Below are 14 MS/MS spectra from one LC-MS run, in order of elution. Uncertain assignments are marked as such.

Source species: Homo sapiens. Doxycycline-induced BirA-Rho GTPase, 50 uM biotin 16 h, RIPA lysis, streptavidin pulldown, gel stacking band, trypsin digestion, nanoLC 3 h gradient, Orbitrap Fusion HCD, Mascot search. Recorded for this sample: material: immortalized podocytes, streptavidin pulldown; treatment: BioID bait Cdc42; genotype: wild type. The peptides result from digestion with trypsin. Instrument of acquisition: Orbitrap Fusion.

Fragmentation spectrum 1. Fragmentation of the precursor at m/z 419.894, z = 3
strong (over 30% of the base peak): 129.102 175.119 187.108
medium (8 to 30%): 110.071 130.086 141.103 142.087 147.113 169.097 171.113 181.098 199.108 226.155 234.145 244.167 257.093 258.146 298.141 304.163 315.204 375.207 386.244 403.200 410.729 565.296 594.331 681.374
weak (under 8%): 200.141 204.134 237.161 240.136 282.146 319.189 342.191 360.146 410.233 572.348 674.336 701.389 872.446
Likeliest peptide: KPTTEEK[Carboxymethyl]KPAA (moderate)
Marked peaks:
| m/z | ion |
|---|---|
| 258.146 | y3 |
| 565.296 | y10^2+ |
| 226.155 | b2 |
| 386.244 | y4 |
| 240.136 | y3-H2O |
| 342.191 | y6-H2O^2+ |
| 872.446 | b7 |
| 572.348 | y5 |
| 701.389 | y6 |

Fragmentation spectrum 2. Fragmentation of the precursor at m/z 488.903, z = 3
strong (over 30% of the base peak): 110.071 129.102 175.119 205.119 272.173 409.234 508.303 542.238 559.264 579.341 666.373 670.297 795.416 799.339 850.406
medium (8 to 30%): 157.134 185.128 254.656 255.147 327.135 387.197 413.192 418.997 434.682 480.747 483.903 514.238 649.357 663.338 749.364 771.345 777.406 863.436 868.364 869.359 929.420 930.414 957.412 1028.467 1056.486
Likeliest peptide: [Formyl]-NRNEQESAVHPR (high)
Theoretical neutral mass: 1463.6866 Da
Matched intensity: 73%
Protein match: Drebrin-like protein (DBNL, Q9UJU6)
Marked peaks:
| m/z | ion |
|---|---|
| 272.173 | y2 |
| 666.373 | y6 |
| 409.234 | y3 |
| 579.341 | y5 |
| 542.238 | b4 |
| 110.071 | imm H |
| 670.297 | b5 |
| 508.303 | y4 |
| 175.119 | y1 |
| 795.416 | y7 |
| 799.339 | b6 |
| 205.119 | y3^2+ |
| 413.192 | b3 |
| 957.412 | b8 |
| 1056.486 | b9 |
| 434.682 | b7-H2O^2+ |
| 869.359 | b7-NH3 |
| 514.238 | a4 |
| 327.135 | b5-NH3^2+ |
| 771.345 | a6 |
| 868.364 | b7-H2O |
| 254.656 | y4^2+ |
| 929.420 | a8 |
| 255.147 | y2-NH3 |
| 777.406 | y7-H2O |
| 649.357 | y6-NH3 |

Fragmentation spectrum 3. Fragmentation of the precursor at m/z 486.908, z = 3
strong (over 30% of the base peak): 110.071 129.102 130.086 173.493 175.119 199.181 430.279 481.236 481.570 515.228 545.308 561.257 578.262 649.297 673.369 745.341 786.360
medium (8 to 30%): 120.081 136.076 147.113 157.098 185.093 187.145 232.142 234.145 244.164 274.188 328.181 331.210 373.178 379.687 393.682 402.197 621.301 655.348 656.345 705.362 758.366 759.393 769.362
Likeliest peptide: [Formyl]-YRTEAHQDVVGR (high)
Theoretical neutral mass: 1457.7011 Da
Matched intensity: 67%
Protein match: RNA cytidine acetyltransferase (NAT10, Q9H0A0)
Marked peaks:
| m/z | ion |
|---|---|
| 649.297 | b5 |
| 110.071 | imm H |
| 545.308 | y5 |
| 673.369 | y6 |
| 129.102 | internal-VG-CO |
| 578.262 | b4 |
| 430.279 | y4 |
| 786.360 | b6 |
| 515.228 | b8^2+ |
| 175.119 | y1 |
| 481.570 | precursor-NH3^3+ isotope |
| 481.236 | precursor-NH3^3+ |
| 331.210 | y3 |
| 656.345 | y6-NH3 |
| 136.076 | imm Y |
| 328.181 | y6-H2O^2+ |
| 393.682 | b6^2+ |
| 758.366 | a6 |
| 232.142 | y2 |
| 655.348 | y6-H2O |
| 157.098 | internal-VG |
| 621.301 | a5 |

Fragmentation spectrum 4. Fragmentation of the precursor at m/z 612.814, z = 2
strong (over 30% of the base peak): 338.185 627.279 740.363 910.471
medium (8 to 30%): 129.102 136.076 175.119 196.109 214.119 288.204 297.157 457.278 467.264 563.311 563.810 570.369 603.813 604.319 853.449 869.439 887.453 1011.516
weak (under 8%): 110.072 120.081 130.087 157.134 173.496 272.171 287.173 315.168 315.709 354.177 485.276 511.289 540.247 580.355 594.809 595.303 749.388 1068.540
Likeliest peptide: [Formyl]-KGTGLLSSDYR (high)
Theoretical neutral mass: 1223.6146 Da
Matched intensity: 82%
Protein match: Zinc finger CCCH-type antiviral protein 1 (ZC3HAV1, Q7Z2W4)
Marked peaks:
| m/z | ion |
|---|---|
| 338.185 | y2 |
| 740.363 | y6 |
| 627.279 | y5 |
| 910.471 | y8 |
| 129.102 | a1 |
| 887.453 | b9 |
| 604.319 | precursor-H2O^2+ isotope |
| 175.119 | y1 |
| 467.264 | b5-H2O |
| 853.449 | y7 |
| 603.813 | precursor-H2O^2+ |
| 136.076 | imm Y |
| 1011.516 | y9 |
| 869.439 | b9-H2O |
| 196.109 | b2-H2O |
| 457.278 | a5 |
| 297.157 | b3-H2O |
| 214.119 | b2 |
| 485.276 | b5 |
| 580.355 | b6-H2O |
| 540.247 | y4 |
| 315.168 | b3 |
| 1068.540 | y10 |
| 287.173 | a3 |
| 354.177 | b4-H2O |

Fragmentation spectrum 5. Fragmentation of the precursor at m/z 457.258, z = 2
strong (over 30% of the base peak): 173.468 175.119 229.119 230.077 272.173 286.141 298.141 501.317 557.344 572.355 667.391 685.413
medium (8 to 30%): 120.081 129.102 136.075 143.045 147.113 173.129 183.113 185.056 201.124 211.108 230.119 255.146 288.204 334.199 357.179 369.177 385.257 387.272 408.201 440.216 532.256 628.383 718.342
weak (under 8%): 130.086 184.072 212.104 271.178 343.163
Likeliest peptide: [Formyl]-TVGATALPR (high)
Theoretical neutral mass: 912.5029 Da
Matched intensity: 44%
Protein match: T-complex protein 1 subunit theta (CCT8, P50990)
Marked peaks:
| m/z | ion |
|---|---|
| 286.141 | b3 |
| 557.344 | y5 |
| 175.119 | y1 |
| 229.119 | b2 |
| 272.173 | y2 |
| 667.391 | y7-H2O |
| 628.383 | y6 |
| 201.124 | a2 |
| 385.257 | y3 |
| 255.146 | y2-NH3 |
| 211.108 | b2-H2O |
| 440.216 | b5-H2O |
| 357.179 | b4 |
| 334.199 | y7-H2O^2+ |

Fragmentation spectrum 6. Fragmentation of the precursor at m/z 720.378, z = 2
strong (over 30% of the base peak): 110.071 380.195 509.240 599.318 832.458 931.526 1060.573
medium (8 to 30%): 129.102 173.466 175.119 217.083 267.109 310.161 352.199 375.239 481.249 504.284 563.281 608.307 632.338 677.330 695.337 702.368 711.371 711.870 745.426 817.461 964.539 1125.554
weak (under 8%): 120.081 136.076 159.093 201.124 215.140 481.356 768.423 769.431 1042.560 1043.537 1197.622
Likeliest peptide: TLYEVSLQESIR selected as M+2 (high)
Theoretical neutral mass: 1436.7511 Da
Matched intensity: 45%
Protein match: RNA cytidine acetyltransferase (NAT10, Q9H0A0)
Marked peaks:
| m/z | ion |
|---|---|
| 931.526 | y8 |
| 1060.573 | y9 |
| 832.458 | y7 |
| 745.426 | y6 |
| 632.338 | y5 |
| 175.119 | y1 |
| 217.083 | internal-ES |
| 504.284 | y4 |
| 375.239 | y3 |
| 1042.560 | y9-H2O |
| 215.140 | b2 |
| 136.076 | imm Y |
| 1043.537 | y9-NH3 |
| 201.124 | internal-SL |

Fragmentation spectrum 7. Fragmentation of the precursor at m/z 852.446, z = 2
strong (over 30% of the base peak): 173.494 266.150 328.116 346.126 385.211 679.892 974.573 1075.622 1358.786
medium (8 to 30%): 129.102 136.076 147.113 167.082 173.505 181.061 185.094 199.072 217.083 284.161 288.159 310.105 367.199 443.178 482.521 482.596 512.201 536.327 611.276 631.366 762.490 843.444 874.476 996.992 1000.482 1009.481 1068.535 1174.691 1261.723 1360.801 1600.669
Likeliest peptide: [Formyl]-STEPSVTPDLLNFKK (moderate); alternatively S[Formyl]TEPSVTPDLLNFKK (very low); alternatively ST[Formyl]EPSVTPDLLNFKK (very low)
Localization is not certain.
Protein match: Myosin phosphatase Rho-interacting protein (MPRIP, Q6WCQ1)
Marked peaks (best match):
| m/z | ion |
|---|---|
| 974.573 | y8 |
| 1075.622 | y9 |
| 679.892 | y12^2+ |
| 385.211 | internal-PSVT |
| 1358.786 | y12 |
| 328.116 | b3-H2O |
| 346.126 | b3 |
| 266.150 | internal-PSV-H2O |
| 762.490 | y6 |
| 129.102 | y1-H2O |
| 512.201 | b5-H2O |
| 199.072 | b2-H2O |
| 611.276 | b6-H2O |
| 284.161 | internal-PSV |
| 185.094 | internal-PS |
| 1261.723 | y11 |
| 217.083 | b2 |
| 1174.691 | y10 |
| 843.444 | precursor-H2O^2+ |
| 147.113 | y1 |
| 536.327 | y4 |
| 167.082 | internal-PS-H2O |
| 631.366 | y11^2+ |
| 443.178 | b4 |
| 288.159 | internal-SVT |

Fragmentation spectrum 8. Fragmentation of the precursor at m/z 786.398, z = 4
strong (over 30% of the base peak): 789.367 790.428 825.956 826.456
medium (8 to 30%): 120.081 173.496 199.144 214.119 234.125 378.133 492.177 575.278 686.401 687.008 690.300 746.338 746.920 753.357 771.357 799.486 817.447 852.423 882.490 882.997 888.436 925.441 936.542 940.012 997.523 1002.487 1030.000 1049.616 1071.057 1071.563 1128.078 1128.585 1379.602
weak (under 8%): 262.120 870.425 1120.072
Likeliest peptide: [Formyl]-TSKETDVVNFDDIASSENLLHLTANRPK (moderate); alternatively TS[Formyl]KETDVVNFDDIASSENLLHLTANRPK (very low)
Localization is not certain.
Marked peaks (best match):
| m/z | ion |
|---|---|
| 826.456 | y15^2+ isotope |
| 825.956 | y15^2+ |
| 790.428 | y14^2+ |
| 789.367 | b7 |
| 997.523 | y18^2+ |
| 940.012 | y17^2+ |
| 120.081 | imm F |
| 936.542 | y8 |
| 690.300 | b6 |
| 882.997 | y16^2+ isotope |
| 888.436 | b8 |
| 686.401 | y6 |
| 1071.563 | y19^2+ isotope |
| 746.920 | y13^2+ |
| 1128.585 | y20^2+ isotope |
| 799.486 | y7 |
| 817.447 | y15-NH3^2+ |
| 882.490 | y16^2+ |
| 1002.487 | b9 |
| 199.144 | internal-VV |
| 771.357 | b7-H2O |
| 1379.602 | b12 |
| 492.177 | internal-NFDD |
| 378.133 | internal-FDD |
| 1128.078 | y20^2+ |
| 575.278 | b5 |
| 1071.057 | y19^2+ |
| 234.125 | internal-NF-CO |
| 214.119 | internal-VN |
| 1049.616 | y9 |
| 870.425 | b8-H2O |
| 262.120 | internal-NF |

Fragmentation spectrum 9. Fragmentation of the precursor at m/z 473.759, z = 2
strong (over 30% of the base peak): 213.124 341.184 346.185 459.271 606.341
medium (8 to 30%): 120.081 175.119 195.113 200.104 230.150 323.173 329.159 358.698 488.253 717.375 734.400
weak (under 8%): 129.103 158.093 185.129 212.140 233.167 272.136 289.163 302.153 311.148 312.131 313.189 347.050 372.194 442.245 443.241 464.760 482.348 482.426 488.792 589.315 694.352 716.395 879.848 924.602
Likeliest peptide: [Formyl]-LAQFIGNR (high)
Theoretical neutral mass: 945.5032 Da
Matched intensity: 84%
Protein match: Nucleolar protein 56 (NOP56, O00567)
Marked peaks:
| m/z | ion |
|---|---|
| 606.341 | y5 |
| 346.185 | y3 |
| 459.271 | y4 |
| 213.124 | b2 |
| 341.184 | b3 |
| 717.375 | y6-NH3 |
| 734.400 | y6 |
| 175.119 | y1 |
| 195.113 | b2-H2O |
| 200.104 | internal-AQ |
| 323.173 | b3-H2O |
| 329.159 | y3-NH3 |
| 488.253 | b4 |
| 120.081 | imm F |
| 442.245 | y4-NH3 |
| 185.129 | a2 |
| 272.136 | y2-NH3 |
| 589.315 | y5-NH3 |
| 464.760 | precursor-H2O^2+ |
| 289.163 | y2 |
| 158.093 | y1-NH3 |
| 313.189 | a3 |

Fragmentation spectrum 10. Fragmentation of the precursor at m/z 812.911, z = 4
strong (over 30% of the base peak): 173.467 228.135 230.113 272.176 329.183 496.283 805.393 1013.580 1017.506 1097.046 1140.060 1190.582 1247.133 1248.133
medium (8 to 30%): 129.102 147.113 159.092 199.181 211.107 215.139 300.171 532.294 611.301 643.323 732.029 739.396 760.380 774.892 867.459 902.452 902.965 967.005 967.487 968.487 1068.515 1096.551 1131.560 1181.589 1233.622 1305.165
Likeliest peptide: INTQWLLTSGTTEANAWKS[Formyl]TLVGHDTFTK (low); alternatively INTQWLLTSGTTEANAWKST[Formyl]LVGHDTFTK (very low)
Localization is not certain.
Protein match: Streptavidin (P22629)
Marked peaks (best match):
| m/z | ion |
|---|---|
| 1190.582 | y22^2+ |
| 805.393 | y7 |
| 1097.046 | y20^2+ isotope |
| 228.135 | b2 |
| 1140.060 | y21^2+ |
| 1017.506 | y18^2+ |
| 496.283 | y4 |
| 230.113 | internal-TQ |
| 272.176 | internal-WL-CO |
| 1247.133 | y23^2+ |
| 329.183 | b3 |
| 129.102 | y1-H2O |
| 147.113 | y1 |
| 611.301 | y5 |
| 300.171 | internal-WL |
| 1131.560 | y21-NH3^2+ |
| 902.452 | y16^2+ |
| 159.092 | imm W |
| 1096.551 | y20^2+ |
| 643.323 | b5 |
| 1181.589 | y22-H2O^2+ |
| 1233.622 | y11 |
| 215.139 | internal-LT |
| 739.396 | b6-NH3 |
| 760.380 | y21^3+ |
| 211.107 | b2-NH3 |

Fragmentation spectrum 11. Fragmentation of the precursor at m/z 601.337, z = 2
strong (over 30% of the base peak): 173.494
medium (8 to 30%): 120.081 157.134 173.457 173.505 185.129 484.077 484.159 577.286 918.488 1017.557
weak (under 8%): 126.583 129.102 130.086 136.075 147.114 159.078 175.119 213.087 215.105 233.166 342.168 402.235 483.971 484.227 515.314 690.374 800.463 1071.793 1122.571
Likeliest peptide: ALVDILSEVS[Formyl]K (low); alternatively ALVDILS[Formyl]EVSK (low)
Localization is not certain.
Protein match: Myb-binding protein 1A (MYBBP1A, Q9BQG0)
Marked peaks (best match):
| m/z | ion |
|---|---|
| 918.488 | y8 |
| 157.134 | a2 |
| 185.129 | b2 |
| 577.286 | y5 |
| 1017.557 | y9 |
| 690.374 | y6 |
| 402.235 | y7^2+ |
| 147.114 | y1 |
| 129.102 | y1-H2O |
| 130.086 | y1-NH3 |

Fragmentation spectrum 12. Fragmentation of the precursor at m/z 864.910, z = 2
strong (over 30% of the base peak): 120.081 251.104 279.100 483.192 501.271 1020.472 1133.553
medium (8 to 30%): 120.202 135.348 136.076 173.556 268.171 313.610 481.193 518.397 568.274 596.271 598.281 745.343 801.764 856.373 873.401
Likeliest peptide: DYFGLLFQES[Formyl]PEQK (high)
Theoretical neutral mass: 1727.8043 Da
Matched intensity: 71%
Protein match: Band 4.1-like protein 2 (EPB41L2, O43491)
Marked peaks:
| m/z | ion |
|---|---|
| 1020.472 | y8 |
| 251.104 | a2 |
| 483.192 | b4 |
| 501.271 | y4 |
| 1133.553 | y9 |
| 120.081 | imm F |
| 279.100 | b2 |
| 856.373 | y7-NH3 |
| 873.401 | y7 |
| 745.343 | y6 |
| 136.076 | imm Y |
| 596.271 | b5 |

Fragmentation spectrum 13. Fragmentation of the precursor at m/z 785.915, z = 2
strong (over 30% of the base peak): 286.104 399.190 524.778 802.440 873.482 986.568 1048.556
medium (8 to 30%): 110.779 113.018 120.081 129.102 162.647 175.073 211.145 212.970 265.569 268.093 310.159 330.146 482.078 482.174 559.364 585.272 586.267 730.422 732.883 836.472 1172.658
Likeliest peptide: [Formyl]-EQLWLANEGLITR (high)
Theoretical neutral mass: 1569.8151 Da
Matched intensity: 55%
Protein match: Ras GTPase-activating-like protein IQGAP1 (IQGAP1, P46940)
Marked peaks:
| m/z | ion |
|---|---|
| 286.104 | b2 |
| 873.482 | y8 |
| 986.568 | y9 |
| 399.190 | b3 |
| 802.440 | y7 |
| 1172.658 | y10 |
| 585.272 | b4 |
| 559.364 | y5 |
| 268.093 | b2-H2O |

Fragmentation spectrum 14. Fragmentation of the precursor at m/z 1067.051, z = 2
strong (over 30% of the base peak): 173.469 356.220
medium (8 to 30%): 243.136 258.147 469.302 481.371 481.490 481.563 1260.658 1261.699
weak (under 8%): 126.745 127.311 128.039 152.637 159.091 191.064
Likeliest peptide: [Formyl]-TILLSTTDPADFAVAEALEK (very low)
Marked peaks:
| m/z | ion |
|---|---|
| 356.220 | b3 |
| 1260.658 | y12 |
| 243.136 | b2 |
| 469.302 | b4 |
| 258.147 | y2-H2O |